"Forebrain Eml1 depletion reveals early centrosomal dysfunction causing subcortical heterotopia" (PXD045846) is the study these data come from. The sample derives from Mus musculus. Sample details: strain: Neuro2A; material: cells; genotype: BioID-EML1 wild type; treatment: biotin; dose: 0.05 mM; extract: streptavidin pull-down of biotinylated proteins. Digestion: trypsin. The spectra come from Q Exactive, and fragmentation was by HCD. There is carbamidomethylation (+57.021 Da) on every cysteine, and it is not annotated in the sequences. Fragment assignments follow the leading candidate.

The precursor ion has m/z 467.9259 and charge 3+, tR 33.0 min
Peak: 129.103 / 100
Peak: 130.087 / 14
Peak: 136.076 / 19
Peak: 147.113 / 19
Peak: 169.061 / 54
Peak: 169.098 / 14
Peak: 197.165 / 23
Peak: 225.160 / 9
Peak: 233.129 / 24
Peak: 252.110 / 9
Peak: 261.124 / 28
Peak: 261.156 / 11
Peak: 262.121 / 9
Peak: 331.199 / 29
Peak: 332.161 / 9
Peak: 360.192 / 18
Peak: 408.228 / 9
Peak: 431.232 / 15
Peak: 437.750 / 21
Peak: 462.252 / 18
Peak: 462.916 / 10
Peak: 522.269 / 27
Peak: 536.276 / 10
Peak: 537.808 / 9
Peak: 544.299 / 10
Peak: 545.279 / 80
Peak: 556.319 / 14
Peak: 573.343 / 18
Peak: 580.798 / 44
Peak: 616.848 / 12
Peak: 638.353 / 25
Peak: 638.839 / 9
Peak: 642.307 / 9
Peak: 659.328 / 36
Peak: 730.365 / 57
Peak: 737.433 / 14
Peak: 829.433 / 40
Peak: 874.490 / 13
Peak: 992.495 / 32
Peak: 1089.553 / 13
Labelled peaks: 147.113: y1; 261.156: y2; 408.228: y3; 522.269: y4; 659.328: y5; 730.365: y6; 829.433: y7; 992.495: y8; 1089.553: y9; 545.279: y9^2+; 580.798: y10^2+; 573.343: b5; 129.103: y1-18; 130.087: y1-17; 642.307: y5-17; 225.160: b2-17; 556.319: b5-17; 462.252: p-17^3+; 169.098: int AP; 233.129: int PY-28; 252.110: int HN; 261.124: int PY; 262.121: int NF; 332.161: int APY; 360.192: int PYV; 431.232: int APYV; 136.076: Imm-Y
Likeliest peptide: KIAPYVAHNFNK, probability 99%
Formula: C66H100N18O16; Monoisotopic mass: 1400.7565 Da; Mass error: -0.4 ppm; Cleavages seen: 10 of 11; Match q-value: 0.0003; Precursor neutral mass: 1400.756 Da; Order taken from the database: K1-I2